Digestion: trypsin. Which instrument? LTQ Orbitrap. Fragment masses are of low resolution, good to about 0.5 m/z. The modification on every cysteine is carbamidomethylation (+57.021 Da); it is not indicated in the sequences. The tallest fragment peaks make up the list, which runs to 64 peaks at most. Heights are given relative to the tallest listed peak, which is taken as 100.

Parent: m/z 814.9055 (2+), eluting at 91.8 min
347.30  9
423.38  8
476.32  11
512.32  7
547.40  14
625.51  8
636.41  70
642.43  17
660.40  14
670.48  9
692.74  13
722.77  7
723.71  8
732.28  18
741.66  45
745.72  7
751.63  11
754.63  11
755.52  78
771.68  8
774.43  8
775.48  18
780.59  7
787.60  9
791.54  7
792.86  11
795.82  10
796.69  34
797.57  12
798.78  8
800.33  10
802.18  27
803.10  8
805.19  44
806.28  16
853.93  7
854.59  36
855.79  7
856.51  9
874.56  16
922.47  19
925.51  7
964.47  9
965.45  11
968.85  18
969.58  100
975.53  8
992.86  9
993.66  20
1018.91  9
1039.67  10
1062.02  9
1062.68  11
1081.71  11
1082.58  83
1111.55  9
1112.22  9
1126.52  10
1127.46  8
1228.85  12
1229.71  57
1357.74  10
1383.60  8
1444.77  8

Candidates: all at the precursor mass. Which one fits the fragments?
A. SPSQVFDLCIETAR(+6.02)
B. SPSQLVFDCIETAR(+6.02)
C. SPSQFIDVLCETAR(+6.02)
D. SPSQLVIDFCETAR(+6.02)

SPSQFIDVLCETAR(+6.02), candidate C. b and y ions that find a matching peak: 7 for A, 7 for B, 14 for C and 6 for D.

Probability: 0.99
Fragment annotation: y(6) (755.52), y(7) +V (854.59), y(8) +D (969.58), y(9) +I (1082.58), y(10) +F (1229.71), y(11) +Q (1357.74), y(12) +S (1444.77), y(13)++ +P (771.68), b(5) (547.40), b(6) +I (660.40), b(7) +D (775.48), b(8) +V (874.56), b(8)-H2O (856.51), y(5) or b(6)-H2O (642.43)